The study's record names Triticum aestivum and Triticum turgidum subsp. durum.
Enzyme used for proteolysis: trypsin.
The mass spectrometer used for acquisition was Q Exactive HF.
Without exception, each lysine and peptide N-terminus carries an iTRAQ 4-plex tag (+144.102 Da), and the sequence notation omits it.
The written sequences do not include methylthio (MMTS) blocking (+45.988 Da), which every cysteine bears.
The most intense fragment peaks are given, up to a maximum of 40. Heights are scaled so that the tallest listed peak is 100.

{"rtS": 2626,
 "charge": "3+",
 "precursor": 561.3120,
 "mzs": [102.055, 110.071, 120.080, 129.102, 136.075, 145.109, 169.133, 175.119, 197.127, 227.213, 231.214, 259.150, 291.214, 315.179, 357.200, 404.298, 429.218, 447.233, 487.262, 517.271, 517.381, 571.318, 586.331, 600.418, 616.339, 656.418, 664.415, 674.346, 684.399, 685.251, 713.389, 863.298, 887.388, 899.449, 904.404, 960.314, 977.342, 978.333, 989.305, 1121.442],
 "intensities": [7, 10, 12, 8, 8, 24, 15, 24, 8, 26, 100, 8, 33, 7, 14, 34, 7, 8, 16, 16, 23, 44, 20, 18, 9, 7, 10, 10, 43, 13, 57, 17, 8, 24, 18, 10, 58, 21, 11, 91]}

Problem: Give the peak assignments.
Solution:
- 102.055: Imm-E
- 145.109: intact tag
- 175.119: y1+
- 357.200: y6++
- 517.271: y4+
- 571.318: b4+
- 616.339: y5+
- 684.399: b5+
- 713.389: y6+
- 899.449: y8+

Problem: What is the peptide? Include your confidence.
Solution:
1. ISPEIVGEPVEVNR	99%

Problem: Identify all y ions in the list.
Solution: y1, y4, y5, y6 and y8.

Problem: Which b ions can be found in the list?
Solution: b4 and b5.

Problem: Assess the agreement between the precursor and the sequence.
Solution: -1.6 ppm, based on a calculated m/z of 561.3129.

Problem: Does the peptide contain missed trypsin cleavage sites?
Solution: Missed cleavages: none.